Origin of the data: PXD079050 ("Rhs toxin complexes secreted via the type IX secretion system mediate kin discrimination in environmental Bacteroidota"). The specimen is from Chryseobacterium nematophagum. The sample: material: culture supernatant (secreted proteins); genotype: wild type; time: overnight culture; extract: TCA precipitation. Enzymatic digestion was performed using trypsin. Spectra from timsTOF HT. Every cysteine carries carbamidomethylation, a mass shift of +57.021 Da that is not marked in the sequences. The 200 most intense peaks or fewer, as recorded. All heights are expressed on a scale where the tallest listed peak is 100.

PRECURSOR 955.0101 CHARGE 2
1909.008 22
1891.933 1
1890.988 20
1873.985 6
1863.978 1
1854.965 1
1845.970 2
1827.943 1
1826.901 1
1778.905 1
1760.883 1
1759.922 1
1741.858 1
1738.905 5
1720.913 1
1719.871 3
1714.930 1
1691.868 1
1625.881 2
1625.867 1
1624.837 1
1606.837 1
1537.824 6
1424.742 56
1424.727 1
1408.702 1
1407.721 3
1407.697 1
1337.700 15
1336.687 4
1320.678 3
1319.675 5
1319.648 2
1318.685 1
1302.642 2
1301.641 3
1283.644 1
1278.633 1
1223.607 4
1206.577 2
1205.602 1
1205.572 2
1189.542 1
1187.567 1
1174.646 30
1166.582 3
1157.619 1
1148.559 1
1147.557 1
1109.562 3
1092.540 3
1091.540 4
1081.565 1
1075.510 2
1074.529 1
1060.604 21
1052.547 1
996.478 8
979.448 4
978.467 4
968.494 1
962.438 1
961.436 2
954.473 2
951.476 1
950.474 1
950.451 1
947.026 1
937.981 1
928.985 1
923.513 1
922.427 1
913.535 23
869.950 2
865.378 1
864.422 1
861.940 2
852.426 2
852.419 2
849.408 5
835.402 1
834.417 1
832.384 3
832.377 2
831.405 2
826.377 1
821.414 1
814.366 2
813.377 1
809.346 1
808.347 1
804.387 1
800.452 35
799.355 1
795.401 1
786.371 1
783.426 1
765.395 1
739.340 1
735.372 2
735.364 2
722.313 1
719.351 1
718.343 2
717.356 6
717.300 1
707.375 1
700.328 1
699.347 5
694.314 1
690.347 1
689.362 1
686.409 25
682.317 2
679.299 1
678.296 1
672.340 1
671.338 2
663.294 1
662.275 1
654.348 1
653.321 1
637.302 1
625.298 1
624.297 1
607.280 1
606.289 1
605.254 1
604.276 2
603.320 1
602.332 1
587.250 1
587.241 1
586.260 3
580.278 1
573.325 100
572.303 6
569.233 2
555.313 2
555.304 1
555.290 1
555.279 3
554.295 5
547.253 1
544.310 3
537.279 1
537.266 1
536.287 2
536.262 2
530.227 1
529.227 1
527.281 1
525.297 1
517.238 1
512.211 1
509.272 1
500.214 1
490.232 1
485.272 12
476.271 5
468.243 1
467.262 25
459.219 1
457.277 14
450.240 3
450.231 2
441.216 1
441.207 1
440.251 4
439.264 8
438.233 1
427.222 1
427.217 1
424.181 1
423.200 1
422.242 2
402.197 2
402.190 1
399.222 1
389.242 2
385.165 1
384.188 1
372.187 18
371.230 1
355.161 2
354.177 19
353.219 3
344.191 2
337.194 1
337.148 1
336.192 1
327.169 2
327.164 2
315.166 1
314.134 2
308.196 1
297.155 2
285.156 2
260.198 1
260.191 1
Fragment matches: [(260.198, "y2 +IK"), (389.242, "y3 +E"), (476.271, "y4 +S"), (573.325, "y5 +P"), (686.409, "y6 +L"), (800.452, "y7 +N"), (913.535, "y8 +L"), (1060.604, "y9 +F"), (1174.646, "y10 +N"), (1337.700, "y11 +Y"), (1424.742, "y12 +S"), (1537.824, "y13 +I"), (1738.905, "y15 +NS"), (869.950, "y15^2"), (285.156, "b3 +GIN"), (372.187, "b4 +S"), (485.272, "b5 +I"), (572.303, "b6 +S"), (735.364, "b7 +Y"), (849.408, "b8 +N"), (996.478, "b9 +F"), (1109.562, "b10 +L"), (1223.607, "b11 +N"), (1336.687, "b12 +L"), (371.230, "y3-H2O"), (555.313, "y5-H2O"), (783.426, "y7-NH3"), (1157.619, "y10-NH3"), (1407.721, "y12-NH3"), (1606.837, "y14-H2O"), (354.177, "b4-H2O"), (355.161, "b4-NH3"), (467.262, "b5-H2O"), (468.243, "b5-NH3"), (554.295, "b6-H2O"), (555.279, "b6-NH3"), (717.356, "b7-H2O"), (718.343, "b7-NH3"), (831.405, "b8-H2O"), (832.384, "b8-NH3"), (978.467, "b9-H2O"), (979.448, "b9-NH3"), (1205.602, "b11-H2O"), (1318.685, "b12-H2O"), (344.191, "a4"), (457.277, "a5"), (544.310, "a6"), (707.375, "a7"), (821.414, "a8"), (1081.565, "a10"), (1909.008, "parent"), (297.155, "int(INS-H2O)"), (314.134, "int(PSE)"), (315.166, "int(INS)"), (402.197, "int(NSIS)"), (427.217, "int(LPSE)"), (512.211, "int(SYNF)"), (555.304, "b6-H2O M+1"), (719.351, "b7-NH3 M+1")]
Plausible peptides:
1. GINSISYNFLNLPSEIK | 0.99
Theoretical neutral mass: 1907.9993 Da; Mass error: +3.3 ppm; Intensity explained: 70%; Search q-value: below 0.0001; Observed mass: 1908.006 Da